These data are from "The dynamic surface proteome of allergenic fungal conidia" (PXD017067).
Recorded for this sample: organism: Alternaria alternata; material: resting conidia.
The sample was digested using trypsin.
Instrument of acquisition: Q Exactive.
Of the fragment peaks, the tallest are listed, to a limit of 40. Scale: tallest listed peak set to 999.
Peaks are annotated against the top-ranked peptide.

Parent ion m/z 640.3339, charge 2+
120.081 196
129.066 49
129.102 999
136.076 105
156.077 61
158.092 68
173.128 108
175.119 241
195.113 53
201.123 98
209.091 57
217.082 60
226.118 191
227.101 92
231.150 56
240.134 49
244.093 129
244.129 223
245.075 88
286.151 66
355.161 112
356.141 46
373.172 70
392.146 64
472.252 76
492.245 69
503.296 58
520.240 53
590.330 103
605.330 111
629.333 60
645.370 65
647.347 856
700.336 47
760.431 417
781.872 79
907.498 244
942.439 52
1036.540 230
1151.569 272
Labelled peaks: [(120.081, "imm. F"), (129.066, "AG internal"), (158.092, "y1-NH3"), (173.128, "TV-CO internal"), (175.119, "y1"), (201.123, "TV internal"), (217.082, "DE-CO internal"), (226.118, "b2-H2O"), (227.101, "b2-NH3"), (244.129, "b2"), (245.075, "DE internal"), (286.151, "y3-NH3"), (355.161, "b3-H2O"), (356.141, "b3-NH3"), (373.172, "b3"), (392.146, "DEF internal"), (492.245, "a4"), (503.296, "y5"), (520.240, "b4"), (590.330, "y6"), (629.333, "y7-H2O"), (647.347, "y7"), (760.431, "y8"), (907.498, "y9"), (1036.540, "y10"), (1151.569, "y11")]
Assignment: KDEFIGSTVAGR (99%)
Molecular formula: C55H90N16O19 | Monoisotopic mass: 1278.6568 Da | Mass error: -2.8 ppm | Matched intensity: 68% | Protein: Phosphoglucomutase (AA0117_g12174, A0A177DAP4) | Protein positions: 448-459 | Neutral mass: 1278.653 Da | Order not fixed by the main ion series: T8-G11